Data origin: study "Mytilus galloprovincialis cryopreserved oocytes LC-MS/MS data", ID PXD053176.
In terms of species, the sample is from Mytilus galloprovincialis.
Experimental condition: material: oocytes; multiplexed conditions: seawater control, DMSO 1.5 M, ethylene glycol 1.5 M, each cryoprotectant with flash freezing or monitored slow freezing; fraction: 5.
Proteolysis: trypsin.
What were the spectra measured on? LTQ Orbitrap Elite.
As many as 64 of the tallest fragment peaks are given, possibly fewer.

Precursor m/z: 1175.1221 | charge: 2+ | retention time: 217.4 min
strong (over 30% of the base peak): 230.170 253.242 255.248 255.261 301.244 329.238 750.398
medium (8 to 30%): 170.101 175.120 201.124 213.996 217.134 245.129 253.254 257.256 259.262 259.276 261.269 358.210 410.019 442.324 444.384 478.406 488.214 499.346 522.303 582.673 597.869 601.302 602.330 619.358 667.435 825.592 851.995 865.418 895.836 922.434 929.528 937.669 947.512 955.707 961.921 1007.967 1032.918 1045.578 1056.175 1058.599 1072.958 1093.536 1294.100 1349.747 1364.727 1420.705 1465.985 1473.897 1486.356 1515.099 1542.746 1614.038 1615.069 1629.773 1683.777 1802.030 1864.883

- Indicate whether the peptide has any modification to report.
  Yes, modified as follows: a TMT 6/10/11-plex tag on the N-terminus.

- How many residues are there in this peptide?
  19 residues long.

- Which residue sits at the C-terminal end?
  R (arginine).

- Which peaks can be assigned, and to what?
  175.120 y1, 522.303 y4, 619.358 y5, 750.398 y6, 865.418 y7, 1093.536 y9, 1420.705 y12, 329.238 b1, 442.324 b2, 499.346 b3, 667.435 b5, 929.528 b7, 358.210 y3-NH3, 602.330 y5-NH3, 301.244 a1, 230.170 intact tag

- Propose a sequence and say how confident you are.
  (+229.16)-VLGPAFDLVDEVDMPFSIR
Chance of being right: 99%

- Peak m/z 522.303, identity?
  The ion y4 accounts for m/z 522.303: the last 4 residues (FSIR), charge 1+.